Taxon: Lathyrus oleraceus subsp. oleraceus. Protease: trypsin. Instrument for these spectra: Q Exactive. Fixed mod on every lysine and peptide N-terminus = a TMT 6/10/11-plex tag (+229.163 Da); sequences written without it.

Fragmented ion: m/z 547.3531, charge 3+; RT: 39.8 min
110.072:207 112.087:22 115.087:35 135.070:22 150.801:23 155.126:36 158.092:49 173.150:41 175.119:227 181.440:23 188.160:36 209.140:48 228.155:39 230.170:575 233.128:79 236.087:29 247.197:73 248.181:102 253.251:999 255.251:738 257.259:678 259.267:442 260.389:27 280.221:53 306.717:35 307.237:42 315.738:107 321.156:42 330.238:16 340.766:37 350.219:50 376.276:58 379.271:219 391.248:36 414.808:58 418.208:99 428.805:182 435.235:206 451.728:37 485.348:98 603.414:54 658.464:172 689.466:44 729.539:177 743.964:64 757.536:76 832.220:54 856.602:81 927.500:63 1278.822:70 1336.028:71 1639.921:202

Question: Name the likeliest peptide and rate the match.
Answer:
  KAVVIHVPYR (prob. 99%)

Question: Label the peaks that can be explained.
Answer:
110.072: imm(H)
112.087: imm(R-NH3)
158.092: y1-NH3
175.119: y1
230.170: cleaved tag
321.156: y2-NH3
350.219: int. VIH
379.271: b3 2+
418.208: y3-NH3
428.805: b4 2+
435.235: y3
485.348: b5 2+
603.414: b7 2+
658.464: b2
729.539: a3
757.536: b3
856.602: b4